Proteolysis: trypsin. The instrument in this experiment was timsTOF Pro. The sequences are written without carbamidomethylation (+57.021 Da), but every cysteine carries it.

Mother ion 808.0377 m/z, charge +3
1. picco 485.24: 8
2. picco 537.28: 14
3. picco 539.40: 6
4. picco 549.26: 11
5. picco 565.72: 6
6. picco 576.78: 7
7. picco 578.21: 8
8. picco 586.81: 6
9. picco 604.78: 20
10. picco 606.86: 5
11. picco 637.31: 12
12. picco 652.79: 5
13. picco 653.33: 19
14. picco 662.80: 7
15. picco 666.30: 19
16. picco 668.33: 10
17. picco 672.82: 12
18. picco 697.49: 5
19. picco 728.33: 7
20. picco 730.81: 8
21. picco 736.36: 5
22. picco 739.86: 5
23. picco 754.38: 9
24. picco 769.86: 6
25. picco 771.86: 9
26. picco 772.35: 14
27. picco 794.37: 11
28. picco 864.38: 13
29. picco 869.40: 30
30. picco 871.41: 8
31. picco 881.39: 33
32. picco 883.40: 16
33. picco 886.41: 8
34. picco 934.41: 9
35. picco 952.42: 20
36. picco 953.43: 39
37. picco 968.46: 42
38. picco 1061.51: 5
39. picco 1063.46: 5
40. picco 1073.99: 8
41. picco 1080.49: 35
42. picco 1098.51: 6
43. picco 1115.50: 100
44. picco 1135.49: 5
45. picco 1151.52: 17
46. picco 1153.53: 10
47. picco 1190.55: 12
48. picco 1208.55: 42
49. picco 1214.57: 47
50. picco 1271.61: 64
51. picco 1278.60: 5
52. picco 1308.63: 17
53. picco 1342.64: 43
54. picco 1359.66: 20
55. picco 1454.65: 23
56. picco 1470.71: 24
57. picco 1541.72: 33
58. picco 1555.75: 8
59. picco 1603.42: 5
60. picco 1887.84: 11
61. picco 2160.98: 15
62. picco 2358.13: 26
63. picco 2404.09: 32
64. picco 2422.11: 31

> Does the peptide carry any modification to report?
Yes, list oxidation on M10.

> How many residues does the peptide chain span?
A total of 22 residues.

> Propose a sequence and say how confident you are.
* RGNPLDTDVM(+15.99)VGAQASQEQFDK [99%]

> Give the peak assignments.
* 666.30 = y5
* 794.37 = y6
* 881.39 = y7
* 952.42 = y8
* 1080.49 = y9
* 1151.52 = y10
* 1208.55 = y11
* 604.78 = y11(2+)
* 1454.65 = y13
* 653.33 = b6
* 754.38 = b7
* 869.40 = b8
* 968.46 = b9
* 1115.50 = b10
* 1214.57 = b11
* 1271.61 = b12
* 1342.64 = b13
* 1470.71 = b14
* 1541.72 = b15
* 2160.98 = b20
* 864.38 = y7-17
* 934.41 = y8-18
* 1063.46 = y9-17
* 1190.55 = y11-18
* 736.36 = b7-18
* 549.26 = b10-18(2+)
* 662.80 = b13-18(2+)
* 2422.11 = precursor